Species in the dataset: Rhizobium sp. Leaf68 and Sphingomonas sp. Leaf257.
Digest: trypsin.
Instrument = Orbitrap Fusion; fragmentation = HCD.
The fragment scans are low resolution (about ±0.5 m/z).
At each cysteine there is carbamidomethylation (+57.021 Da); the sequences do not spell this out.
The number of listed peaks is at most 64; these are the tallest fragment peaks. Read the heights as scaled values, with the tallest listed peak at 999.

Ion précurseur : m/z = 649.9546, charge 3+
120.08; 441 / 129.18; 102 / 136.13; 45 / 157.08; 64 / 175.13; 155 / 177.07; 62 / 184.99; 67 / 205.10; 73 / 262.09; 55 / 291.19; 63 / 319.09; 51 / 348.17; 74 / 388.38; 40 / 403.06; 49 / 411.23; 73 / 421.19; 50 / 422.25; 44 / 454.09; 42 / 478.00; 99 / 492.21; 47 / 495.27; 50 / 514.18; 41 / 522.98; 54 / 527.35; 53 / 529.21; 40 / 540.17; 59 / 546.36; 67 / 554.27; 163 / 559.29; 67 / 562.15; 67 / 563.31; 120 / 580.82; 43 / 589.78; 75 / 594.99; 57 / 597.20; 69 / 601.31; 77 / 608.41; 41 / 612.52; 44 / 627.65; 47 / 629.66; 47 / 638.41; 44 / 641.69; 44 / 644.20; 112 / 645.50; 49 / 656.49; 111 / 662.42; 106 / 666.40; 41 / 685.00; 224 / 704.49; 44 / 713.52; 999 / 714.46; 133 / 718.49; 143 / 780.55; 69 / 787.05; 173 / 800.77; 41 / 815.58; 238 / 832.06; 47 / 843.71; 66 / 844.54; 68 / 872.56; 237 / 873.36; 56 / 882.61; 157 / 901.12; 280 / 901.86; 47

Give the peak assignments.
175.13,y1 +R
554.27,y12^2+
656.49,y14^2+ +GF
685.00,y15^2+ +G
713.52,y16^2+ +G
787.05,y17^2+ +F
815.58,y18^2+ +G
872.56,y20^2+ +GG
901.12,y21^2+ +G
205.10,b2 +FG
262.09,b3 +G
319.09,b4 +G
177.07,a2
563.31,y19^3+ or b7-NH3
644.20,parent-H2O^3+
120.08,F immonium

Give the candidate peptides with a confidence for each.
FGGGGFGGGFGGGDRFGGGGDR
Probability correct: 0.99